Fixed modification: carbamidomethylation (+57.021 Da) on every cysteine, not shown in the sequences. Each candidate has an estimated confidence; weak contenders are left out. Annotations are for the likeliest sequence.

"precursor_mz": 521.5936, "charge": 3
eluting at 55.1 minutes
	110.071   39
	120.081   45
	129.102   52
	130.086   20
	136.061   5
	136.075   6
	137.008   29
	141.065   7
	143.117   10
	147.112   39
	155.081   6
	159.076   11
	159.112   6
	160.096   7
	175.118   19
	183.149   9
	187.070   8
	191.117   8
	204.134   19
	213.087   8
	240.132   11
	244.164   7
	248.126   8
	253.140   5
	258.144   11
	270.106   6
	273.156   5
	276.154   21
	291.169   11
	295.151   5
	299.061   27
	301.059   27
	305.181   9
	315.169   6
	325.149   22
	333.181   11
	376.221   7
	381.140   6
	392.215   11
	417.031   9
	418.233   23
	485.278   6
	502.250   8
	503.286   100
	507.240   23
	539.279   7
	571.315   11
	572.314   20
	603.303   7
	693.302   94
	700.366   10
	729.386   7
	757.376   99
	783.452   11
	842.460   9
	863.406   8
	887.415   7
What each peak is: y1 +K at 147.112 | y2 +G at 204.134 | y3 +T at 305.181 | y4 +S at 392.215 | y5 +D at 507.240 | y7 +GE at 693.302 | y9 +GL at 863.406 | b5 at 571.315 | b6 +E at 700.366 | b7 +G at 757.376 | y1-H2O at 129.102 | y1-NH3 at 130.086 | b3-H2O²⁺ at 191.117 | a7 at 729.386
Peptide candidates:
#1 LRETAEGLGEDSTGK | 99%
PTMs: none
Elemental formula: C63H107N19O27
Calculated monoisotopic mass: 1561.7584 Da
Precursor mass error: +0.4 ppm
Backbone bonds with an ion: 9 of 14
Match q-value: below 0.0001
Stretches of unproven order: L1-A5, G9-E10

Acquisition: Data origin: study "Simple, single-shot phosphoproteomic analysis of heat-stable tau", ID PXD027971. Species in the dataset: Macaca mulatta and Rattus norvegicus. Recorded for this sample: material: dorsolateral prefrontal cortex; time: 19.5 years of age; age group: aged, low tau phosphorylation; extract: heat-stable fraction, total lysate (unenriched). Enzyme: trypsin. Spectra were acquired on Q Exactive.